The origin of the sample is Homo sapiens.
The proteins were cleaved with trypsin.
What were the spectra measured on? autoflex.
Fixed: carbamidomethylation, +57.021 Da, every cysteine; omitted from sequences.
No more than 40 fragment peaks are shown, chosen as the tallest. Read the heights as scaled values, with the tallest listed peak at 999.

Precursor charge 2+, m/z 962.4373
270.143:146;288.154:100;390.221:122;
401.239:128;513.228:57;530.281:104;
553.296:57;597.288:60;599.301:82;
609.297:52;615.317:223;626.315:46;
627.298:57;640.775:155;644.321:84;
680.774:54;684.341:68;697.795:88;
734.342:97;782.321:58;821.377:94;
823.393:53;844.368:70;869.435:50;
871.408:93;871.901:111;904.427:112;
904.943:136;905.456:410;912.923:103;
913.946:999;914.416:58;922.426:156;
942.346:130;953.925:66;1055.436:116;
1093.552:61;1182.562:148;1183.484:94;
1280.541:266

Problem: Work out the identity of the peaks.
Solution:
615.317 y5
782.321 y6 +S[Phospho]
942.346 y7 +C
1055.436 y8 +L
1183.484 y10 +GA
1280.541 y11 +P
640.775 y11 2+
697.795 y12 2+ +N
288.154 b3 +STV
401.239 b4 +I
530.281 b5 +E
644.321 b6 +N
869.435 b9 +PGA
684.341 y6-H3PO4
844.368 y7-H3PO4
1182.562 y11-H3PO4
270.143 b3-H2O
626.315 b6-H2O
627.298 b6-NH3
953.925 prec-NH3 2+

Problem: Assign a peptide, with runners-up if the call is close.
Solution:
  STVIENPGALCS[Phospho]PQSQR, probability 98%

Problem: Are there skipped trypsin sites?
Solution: The peptide contains none.

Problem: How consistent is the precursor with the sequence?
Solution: Referenced to the computed m/z of 962.4351, the error is +2.2 ppm.